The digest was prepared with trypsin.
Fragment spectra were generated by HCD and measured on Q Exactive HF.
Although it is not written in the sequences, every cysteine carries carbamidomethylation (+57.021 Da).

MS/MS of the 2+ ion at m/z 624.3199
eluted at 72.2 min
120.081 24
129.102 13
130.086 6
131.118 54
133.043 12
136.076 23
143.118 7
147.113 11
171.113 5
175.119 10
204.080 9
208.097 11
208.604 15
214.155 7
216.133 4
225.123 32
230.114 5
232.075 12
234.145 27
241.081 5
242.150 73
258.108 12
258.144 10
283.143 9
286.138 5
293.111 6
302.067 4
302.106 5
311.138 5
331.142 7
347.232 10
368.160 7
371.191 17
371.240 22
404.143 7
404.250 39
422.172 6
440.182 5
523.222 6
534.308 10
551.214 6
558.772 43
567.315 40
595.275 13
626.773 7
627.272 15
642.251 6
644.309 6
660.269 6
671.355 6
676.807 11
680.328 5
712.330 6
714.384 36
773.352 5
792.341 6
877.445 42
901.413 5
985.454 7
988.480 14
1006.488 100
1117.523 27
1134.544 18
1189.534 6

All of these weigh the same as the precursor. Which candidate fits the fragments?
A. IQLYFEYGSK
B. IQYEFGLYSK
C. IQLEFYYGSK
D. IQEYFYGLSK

The answer is D. Matched b and y ions stand at 5 for A, 7 for B, 5 for C and 12 for D.

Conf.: 99%
Assigned peaks:
1006.49: y8
242.15: b2
558.77: y9-H2O^2
877.45: y7
567.32: y5
404.25: y4
714.38: y6
225.12: b2-NH3
1117.52: y9-NH3
234.15: y2
120.08: imm(F)
136.08: imm(Y)
1134.54: y9
371.19: b3
988.48: y8-H2O
129.10: y1-H2O
258.11: int. QE
147.11: y1
347.23: y3
258.14: int. GLS
283.14: int. YF-CO
143.12: int. GL-CO
214.16: a2
368.16: int. FYG
422.17: int. EYF-H2O
293.11: int. EY
130.09: y1-NH3
171.11: int. GL
230.11: int. QE-CO
440.18: int. EYF
901.41: b7
311.14: int. YF
216.13: y2-H2O